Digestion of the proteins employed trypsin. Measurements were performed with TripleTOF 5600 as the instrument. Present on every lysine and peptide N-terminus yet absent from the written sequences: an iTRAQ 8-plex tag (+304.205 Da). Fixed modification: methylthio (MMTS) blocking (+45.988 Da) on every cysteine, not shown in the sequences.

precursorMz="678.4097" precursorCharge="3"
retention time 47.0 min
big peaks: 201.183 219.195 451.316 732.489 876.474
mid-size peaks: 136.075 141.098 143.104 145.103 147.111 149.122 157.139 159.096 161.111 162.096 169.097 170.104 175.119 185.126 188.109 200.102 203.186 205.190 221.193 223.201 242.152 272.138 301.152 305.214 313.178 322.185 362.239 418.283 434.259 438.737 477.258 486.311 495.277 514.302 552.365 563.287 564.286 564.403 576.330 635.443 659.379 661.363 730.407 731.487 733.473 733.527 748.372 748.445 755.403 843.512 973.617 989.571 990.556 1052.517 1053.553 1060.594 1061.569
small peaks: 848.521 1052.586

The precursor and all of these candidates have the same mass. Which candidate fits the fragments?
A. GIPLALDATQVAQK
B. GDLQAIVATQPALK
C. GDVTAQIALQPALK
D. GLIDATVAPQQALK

The answer is C, GDVTAQIALQPALK. The matched b and y ions number 2 for A, 6 for B, 11 for C and 4 for D.

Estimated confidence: very strong, 99%
Annotation:
| m/z | ion |
|---|---|
| 876.474 | b_6 |
| 732.489 | y_4 |
| 451.316 | y_1 |
| 477.258 | b_2 |
| 730.407 | b_5-H2O |
| 659.379 | b_4-H2O |
| 564.403 | y_2 |
| 305.214 | tag ion |
| 576.330 | b_3 |
| 169.097 | int PA |
| 200.102 | int AQ |
| 1060.594 | b_8 |
| 242.152 | int QI |
| 635.443 | y_3 |
| 843.512 | y_5-NH3 |
| 989.571 | b_7 |
| 185.126 | int IA |
| 301.152 | int TAQ |
| 362.239 | b_1 |
| 973.617 | y_6 |